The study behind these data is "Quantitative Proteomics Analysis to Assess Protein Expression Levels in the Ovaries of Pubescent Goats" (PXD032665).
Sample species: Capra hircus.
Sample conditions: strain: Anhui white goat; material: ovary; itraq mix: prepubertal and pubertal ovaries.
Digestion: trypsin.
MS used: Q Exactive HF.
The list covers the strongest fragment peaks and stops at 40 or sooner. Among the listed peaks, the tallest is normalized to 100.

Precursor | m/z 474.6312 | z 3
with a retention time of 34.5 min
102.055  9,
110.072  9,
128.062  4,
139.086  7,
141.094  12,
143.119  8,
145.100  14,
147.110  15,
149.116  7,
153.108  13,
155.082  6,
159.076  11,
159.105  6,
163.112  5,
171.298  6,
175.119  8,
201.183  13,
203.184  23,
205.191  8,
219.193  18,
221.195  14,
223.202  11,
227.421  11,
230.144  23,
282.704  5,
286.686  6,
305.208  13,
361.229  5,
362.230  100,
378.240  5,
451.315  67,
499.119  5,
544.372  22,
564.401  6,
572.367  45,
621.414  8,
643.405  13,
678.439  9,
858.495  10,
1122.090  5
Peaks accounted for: 159.08 = internal-TG; 282.70 = y2 2+; 305.21 = tag ion; 362.23 = b1; 451.32 = y1; 544.37 = a3; 564.40 = y2; 572.37 = b3; 621.41 = y3; 643.41 = b4; 678.44 = y4; 858.50 = b7
Ranking:
1. [+304.2054]-GPLATGGIK[+304.2054] [90%]
Formula: C50[13C]14H112N16[15N]2O17
Theoretical neutral mass: 1420.8863 Da
Precursor error: -10.2 ppm
Bond coverage: 7 of 8
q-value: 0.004
Protein: Translation machinery-associated protein 7 (A0A8C2S6Z4)
Order not shown by the fragments: P2-L3